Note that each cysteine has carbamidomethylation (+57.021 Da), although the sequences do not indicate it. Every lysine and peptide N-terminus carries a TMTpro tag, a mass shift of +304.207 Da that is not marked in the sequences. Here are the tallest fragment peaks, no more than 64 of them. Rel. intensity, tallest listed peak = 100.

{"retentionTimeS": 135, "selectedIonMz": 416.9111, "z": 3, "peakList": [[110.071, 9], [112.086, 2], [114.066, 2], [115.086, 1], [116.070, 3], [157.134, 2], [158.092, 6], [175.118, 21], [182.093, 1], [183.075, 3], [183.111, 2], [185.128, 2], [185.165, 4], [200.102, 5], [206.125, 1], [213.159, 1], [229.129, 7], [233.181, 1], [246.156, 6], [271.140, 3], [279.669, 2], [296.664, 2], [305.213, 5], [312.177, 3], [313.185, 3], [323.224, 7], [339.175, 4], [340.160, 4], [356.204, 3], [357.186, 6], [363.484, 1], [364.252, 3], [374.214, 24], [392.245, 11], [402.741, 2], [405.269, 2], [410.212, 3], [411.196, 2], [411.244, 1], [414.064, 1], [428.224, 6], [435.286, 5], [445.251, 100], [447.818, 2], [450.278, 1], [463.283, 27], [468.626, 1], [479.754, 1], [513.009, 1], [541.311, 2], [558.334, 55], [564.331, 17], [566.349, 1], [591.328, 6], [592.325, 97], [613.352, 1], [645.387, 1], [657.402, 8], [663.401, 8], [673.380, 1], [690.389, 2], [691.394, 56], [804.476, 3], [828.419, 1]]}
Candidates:
#1 SAEVIAQAR (confident)
Modifications: only the fixed ones | Calculated monoisotopic mass: 1247.7158 Da | Bond coverage: 8 of 8 | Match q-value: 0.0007 | From protein: Dihydropyrimidinase-related protein 2 (DPYSL2, Q16555) | Observed mass: 1247.711 Da
Fragment annotation: 445.251 -> y4, 592.325 -> b3, 691.394 -> b4, 558.334 -> y5, 463.283 -> b2, 374.214 -> y3, 175.118 -> y1, 564.331 -> a3, 392.245 -> b1, 657.402 -> y6, 663.401 -> a4, 229.129 -> y2-NH3, 158.092 -> y1-NH3, 357.186 -> y3-NH3, 246.156 -> y2, 428.224 -> y4-NH3, 435.286 -> a2, 200.102 -> int. AQ, 305.213 -> cleaved tag, 185.165 -> int. VI-CO, 804.476 -> b5, 271.140 -> int. AQA, 356.204 -> y3-H2O, 313.185 -> int. IAQ, 364.252 -> a1, 157.134 -> int. IA-CO, 185.128 -> int. IA, 112.086 -> imm R-NH3, 279.669 -> y5²⁺, 541.311 -> y5-NH3, 213.159 -> int. VI, 673.380 -> b4-H2O

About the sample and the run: Material from Homo sapiens was analysed. Protein cleavage by trypsin. The mass spectrometer used was Orbitrap Astral, with HCD as the fragmentation method.